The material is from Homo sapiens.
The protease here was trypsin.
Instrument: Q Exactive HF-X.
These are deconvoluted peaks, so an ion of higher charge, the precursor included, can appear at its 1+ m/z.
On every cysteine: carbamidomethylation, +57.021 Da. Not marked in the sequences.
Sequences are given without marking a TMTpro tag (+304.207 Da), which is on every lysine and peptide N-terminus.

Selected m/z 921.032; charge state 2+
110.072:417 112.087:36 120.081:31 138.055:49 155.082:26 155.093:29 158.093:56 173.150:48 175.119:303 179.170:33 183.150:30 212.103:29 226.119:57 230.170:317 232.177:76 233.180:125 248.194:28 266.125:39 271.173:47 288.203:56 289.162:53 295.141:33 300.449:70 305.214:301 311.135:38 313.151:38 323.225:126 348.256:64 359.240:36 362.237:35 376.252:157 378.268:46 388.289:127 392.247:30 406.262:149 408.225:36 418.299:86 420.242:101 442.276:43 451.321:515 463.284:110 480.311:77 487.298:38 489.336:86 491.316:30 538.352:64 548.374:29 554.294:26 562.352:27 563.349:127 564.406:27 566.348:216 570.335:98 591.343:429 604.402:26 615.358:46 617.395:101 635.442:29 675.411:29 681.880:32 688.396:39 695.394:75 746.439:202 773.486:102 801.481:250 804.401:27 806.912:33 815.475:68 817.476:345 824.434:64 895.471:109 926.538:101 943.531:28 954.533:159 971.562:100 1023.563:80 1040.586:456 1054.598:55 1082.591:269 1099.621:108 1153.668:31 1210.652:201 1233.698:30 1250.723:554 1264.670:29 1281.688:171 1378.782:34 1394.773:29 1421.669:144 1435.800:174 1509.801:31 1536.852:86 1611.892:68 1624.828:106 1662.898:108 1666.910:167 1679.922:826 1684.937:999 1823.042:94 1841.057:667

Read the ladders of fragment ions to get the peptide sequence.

A neutral mass of 1840.049 Da follows from the precursor at m/z 921.032 with charge 2+.

y ladder from the C-terminus, baseline water + proton = 19.018:
y1 175.119: +156.101 = R
y2 288.203: +113.084 = L/I
y3 359.240: +71.037 = A
y4 487.298: +128.058 = Q
y5 615.358: +128.060 = Q
y7 815.475: +200.117 = maybe L/I + S, or T + V; order not shown
y8 943.531: +128.056 = Q
y9 1040.586: +97.055 = P
y10 1153.668: +113.082 = L/I
y11 1250.723: +97.055 = P
y12 1378.782: +128.059 = Q
y13 1435.800: +57.018 = G
From the final y ion to the whole peptide (MH+): 405.26 = T with the terminal +304.21

b ions in order from the N-terminus, measured from a proton (1.007):
b1 406.262: +405.255 = T with the terminal +304.21
b2 463.284: +57.022 = G
b3 591.343: +128.059 = Q
b4 688.396: +97.053 = P
b5 801.481: +113.085 = L/I

Putting the steps together: TGQPLPQ(200.117 Da)QQALR. This is not a full sequence. Read L as L or I.

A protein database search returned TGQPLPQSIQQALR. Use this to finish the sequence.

200.117 Da is SI, whose residues add up to 200.116.
Peptide mass: 1840.049 Da (calculated).

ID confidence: confident
Ion assignments: imm R-NH3 at 112.087 | y1-NH3 at 158.093 | y1 at 175.119 | y2 at 288.203 | internal PQS-H2O at 295.141 | intact tag at 305.214 | internal PQS at 313.151 | y3 at 359.240 | a1 at 378.268 | b1 at 406.262 | b2 at 463.284 | y4 at 487.298 | internal PQSIQ at 554.294 | a3 at 563.349 | b3 at 591.343 | y5 at 615.358 | b4 at 688.396 | a5 at 773.486 | b5 at 801.481 | y7 at 815.475 | y8 at 943.531 | y9-NH3 at 1023.563 | y9 at 1040.586 | y10 at 1153.668 | y11-NH3 at 1233.698 | y11 at 1250.723 | y12 at 1378.782 | y13 at 1435.800 | prec at 1841.057